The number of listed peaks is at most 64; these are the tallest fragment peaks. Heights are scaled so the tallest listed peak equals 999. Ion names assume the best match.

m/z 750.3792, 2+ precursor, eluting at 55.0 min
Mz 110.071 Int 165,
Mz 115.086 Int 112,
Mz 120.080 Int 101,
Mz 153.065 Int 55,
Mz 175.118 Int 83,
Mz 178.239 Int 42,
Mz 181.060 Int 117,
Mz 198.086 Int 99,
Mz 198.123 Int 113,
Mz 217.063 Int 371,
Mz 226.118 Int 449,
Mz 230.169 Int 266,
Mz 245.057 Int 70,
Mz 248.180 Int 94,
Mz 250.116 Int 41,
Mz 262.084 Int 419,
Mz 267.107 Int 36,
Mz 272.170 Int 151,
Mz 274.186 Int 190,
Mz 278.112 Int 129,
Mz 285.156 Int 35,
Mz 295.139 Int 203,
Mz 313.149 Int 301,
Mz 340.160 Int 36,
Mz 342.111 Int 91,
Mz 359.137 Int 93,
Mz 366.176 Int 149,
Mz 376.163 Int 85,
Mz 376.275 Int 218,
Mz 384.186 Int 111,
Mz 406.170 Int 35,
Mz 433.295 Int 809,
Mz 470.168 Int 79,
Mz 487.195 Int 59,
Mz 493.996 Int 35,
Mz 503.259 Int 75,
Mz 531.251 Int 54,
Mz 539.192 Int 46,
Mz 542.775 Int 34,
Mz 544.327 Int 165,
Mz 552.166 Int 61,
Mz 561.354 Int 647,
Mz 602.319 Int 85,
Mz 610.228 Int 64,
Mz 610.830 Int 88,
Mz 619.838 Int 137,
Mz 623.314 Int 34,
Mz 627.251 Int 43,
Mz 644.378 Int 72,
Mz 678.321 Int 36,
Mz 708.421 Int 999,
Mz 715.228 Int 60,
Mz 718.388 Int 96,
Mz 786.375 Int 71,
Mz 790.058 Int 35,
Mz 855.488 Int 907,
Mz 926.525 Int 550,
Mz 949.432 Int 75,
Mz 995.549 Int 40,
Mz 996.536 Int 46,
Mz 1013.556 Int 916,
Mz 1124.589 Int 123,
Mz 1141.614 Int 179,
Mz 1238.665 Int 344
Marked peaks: 708.421 (y4); 1013.556 (y7); 855.488 (y5); 433.295 (y2); 561.354 (y3); 926.525 (y6); 226.118 (int(PQ)); 262.084 (b2); 1238.665 (y9); 313.149 (int(PQS)); 230.169 (whole tag); 376.275 (y1); 295.139 (b3-CH4SO); 1141.614 (y8); 544.327 (y3-NH3); 619.838 (y9++); 1124.589 (y8-NH3); 198.123 (int(PQ-CO)); 384.186 (int(PQSA)); 120.080 (imm F); 198.086 (b2-CH4SO); 359.137 (b3); 342.111 (b3-NH3); 610.830 (y9-H2O++); 470.168 (b4-NH3); 245.057 (b2-NH3); 487.195 (b4); 531.251 (int(PQSAF)); 996.536 (y7-NH3); 627.251 (b6-H2O); 995.549 (y7-H2O); 678.321 (int(PQSAFF)); 340.160 (int(NPQ))
Assignment: M[+15.9949]NPQSAFFQGK[+229.1629] (confidence 99%)
Intensity explained: 76%
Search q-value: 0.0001
Source protein: Sterol carrier protein 2 (SCP2, A0ABI7ZBT2)
Residues: 527-537
Protein's organism: Felis catus
Measured neutral mass: 1498.744 Da
Order not fixed by the main ion series: M1-N2

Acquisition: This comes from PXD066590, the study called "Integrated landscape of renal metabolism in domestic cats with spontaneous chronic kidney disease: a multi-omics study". Material from Felis catus was analysed. Sample details: material: kidney cortex. Digestion of the proteins employed trypsin. Instrument | Orbitrap Fusion Lumos.